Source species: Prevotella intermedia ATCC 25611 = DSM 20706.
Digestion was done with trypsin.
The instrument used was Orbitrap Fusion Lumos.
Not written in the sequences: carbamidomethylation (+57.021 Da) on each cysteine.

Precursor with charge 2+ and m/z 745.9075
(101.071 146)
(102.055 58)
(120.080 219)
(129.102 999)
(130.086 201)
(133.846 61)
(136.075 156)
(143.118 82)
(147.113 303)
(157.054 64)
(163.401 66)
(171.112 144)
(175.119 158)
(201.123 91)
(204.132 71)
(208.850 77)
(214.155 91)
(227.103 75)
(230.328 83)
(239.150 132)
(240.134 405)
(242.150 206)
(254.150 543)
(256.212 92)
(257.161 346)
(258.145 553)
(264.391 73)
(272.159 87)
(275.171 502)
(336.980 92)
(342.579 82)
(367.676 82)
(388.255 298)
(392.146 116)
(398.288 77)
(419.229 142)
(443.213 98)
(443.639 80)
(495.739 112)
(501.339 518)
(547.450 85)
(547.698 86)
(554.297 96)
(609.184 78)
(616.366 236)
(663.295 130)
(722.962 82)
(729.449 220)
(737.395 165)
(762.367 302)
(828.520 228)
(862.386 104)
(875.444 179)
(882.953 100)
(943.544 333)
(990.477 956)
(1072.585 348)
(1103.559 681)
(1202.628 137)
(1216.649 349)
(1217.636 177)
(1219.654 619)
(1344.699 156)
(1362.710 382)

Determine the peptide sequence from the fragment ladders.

Charge 2+ and m/z 745.9075 put the neutral mass of the precursor at 1489.800 Da.

The y series goes from the C-terminus, and its starting value is water plus a proton (19.018):
y1 147.113: +128.095 = K
y2 275.171: +128.058 = Q
y3 388.255: +113.084 = L/I
y4 501.339: +113.084 = L/I
y5 616.366: +115.027 = D
y6 729.449: +113.083 = L/I
y7 828.520: +99.071 = V
y8 943.544: +115.024 = D
y9 1072.585: +129.041 = E
y10 1219.654: +147.069 = F
y11 1362.710: +143.056 = E(+14.02)
Intact peptide (MH+) less the final y ion: 128.10 = K

The b-ion series, read from the N-terminus, with a start of 1.007 (one proton):
b? 272.159: +271.152 = residues not identified by this step
b? 419.229: +147.070 = F
b? 663.295: +244.066 = tentatively D + E, order unknown
b? 762.367: +99.072 = V
b? 875.444: +113.077 = L/I
b? 990.477: +115.033 = D
b? 1103.559: +113.082 = L/I
b? 1216.649: +113.090 = L/I
b? 1344.699: +128.050 = Q
From the last b ion up to MH+ less water: 128.10 = K

For the matched peptide, KE[+14.0157]FEDVIDIIQK, the calculated mass is 1489.803 Da. Telling L from I takes more than these masses.

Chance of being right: 90%
Annotated peaks:
mz,ion
101.071,imm(Q)
102.055,imm(E)
120.080,imm(F)
129.102,y1-H2O
130.086,y1-NH3
147.113,y1
214.155,internal-IQ-CO
242.150,internal-IQ
254.150,b2-H2O
257.161,y2-H2O
258.145,y2-NH3
272.159,b2
275.171,y2
388.255,y3
392.146,internal-FED
419.229,b3
443.213,internal-DVID
495.739,b8++
501.339,y4
616.366,y5
663.295,b5
729.449,y6
737.395,precursor-NH3++
762.367,b6
828.520,y7
875.444,b7
943.544,y8
990.477,b8
1072.585,y9
1103.559,b9
1202.628,y10-NH3
1216.649,b10
1219.654,y10
1344.699,b11
1362.710,y11